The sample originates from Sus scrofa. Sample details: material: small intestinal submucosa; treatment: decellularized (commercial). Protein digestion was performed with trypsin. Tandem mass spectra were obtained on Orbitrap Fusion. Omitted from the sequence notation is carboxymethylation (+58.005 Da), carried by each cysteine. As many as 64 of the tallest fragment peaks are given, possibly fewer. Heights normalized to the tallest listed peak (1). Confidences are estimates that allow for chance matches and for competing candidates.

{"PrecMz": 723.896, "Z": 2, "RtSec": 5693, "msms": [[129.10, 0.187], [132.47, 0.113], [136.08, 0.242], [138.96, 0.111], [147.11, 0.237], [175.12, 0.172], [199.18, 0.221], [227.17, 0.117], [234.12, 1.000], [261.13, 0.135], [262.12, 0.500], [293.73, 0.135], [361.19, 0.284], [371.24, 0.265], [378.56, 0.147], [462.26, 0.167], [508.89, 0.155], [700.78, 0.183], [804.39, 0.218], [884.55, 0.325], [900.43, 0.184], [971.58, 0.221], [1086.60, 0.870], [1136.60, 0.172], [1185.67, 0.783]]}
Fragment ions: 129.10 is y1-H2O, 147.11 is y1, 234.12 is a2, 262.12 is b2, 361.19 is b3, 462.26 is y4, 884.55 is y8, 971.58 is y9, 1086.60 is y10, 1185.67 is y11
Top candidate: NFVDSPIIVDISK, 99%
Mods: none
Formula: C66H107N15O21
Backbone bonds with an ion: 6 of 12
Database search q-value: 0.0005
Protein match: Lysosomal acid glucosylceramidase (GBA1, Q70KH2)
Residues: 435-447
Taxon: Sus scrofa
Neutral mass: 1445.777 Da
Residues the ladder does not order: N1-F2, P6-V9, D10-S12